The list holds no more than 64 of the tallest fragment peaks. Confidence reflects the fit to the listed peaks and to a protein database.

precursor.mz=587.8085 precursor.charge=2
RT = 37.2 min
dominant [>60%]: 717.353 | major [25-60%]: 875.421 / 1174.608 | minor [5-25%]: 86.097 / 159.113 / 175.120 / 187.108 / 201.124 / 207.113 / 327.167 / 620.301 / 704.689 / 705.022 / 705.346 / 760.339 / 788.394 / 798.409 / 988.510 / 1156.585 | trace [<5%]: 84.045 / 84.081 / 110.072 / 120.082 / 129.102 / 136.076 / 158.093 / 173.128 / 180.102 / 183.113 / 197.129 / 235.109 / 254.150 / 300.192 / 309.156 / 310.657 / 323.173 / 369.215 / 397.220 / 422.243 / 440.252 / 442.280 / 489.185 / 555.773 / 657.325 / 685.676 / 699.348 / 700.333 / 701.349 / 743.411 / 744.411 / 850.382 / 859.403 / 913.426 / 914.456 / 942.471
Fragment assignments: 86.097 immonium L/I, 158.093 y1-NH3, 159.113 a2, 173.128 int(IS-CO), 175.120 y1, 183.113 int(IS-H2O), 187.108 b2, 201.124 int(IS), 300.192 b3, 310.657 y6++, 369.215 b4-H2O, 440.252 b5-H2O, 620.301 y6, 699.348 y7-H2O, 700.333 y7-NH3, 717.353 y7, 788.394 y8, 875.421 y9, 988.510 y10, 1174.608 p
Leading candidate: SVISAPPSSSSR
ID confidence: 0.99
Elemental formula: C48H83N15O19; Calculated mass: 1173.5990 Da; Mass error: +3.0 ppm; Bond coverage: 6 of 11; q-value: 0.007; Species: Homo sapiens; Precursor neutral mass: 1173.602 Da

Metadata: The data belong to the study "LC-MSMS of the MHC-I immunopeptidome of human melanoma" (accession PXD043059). Species of origin: Homo sapiens. Conditions of this sample: extract: MHC class I immunoprecipitated peptides. No enzymatic digestion preceded the measurement of these peptides. For these measurements the instrument was orbitrap.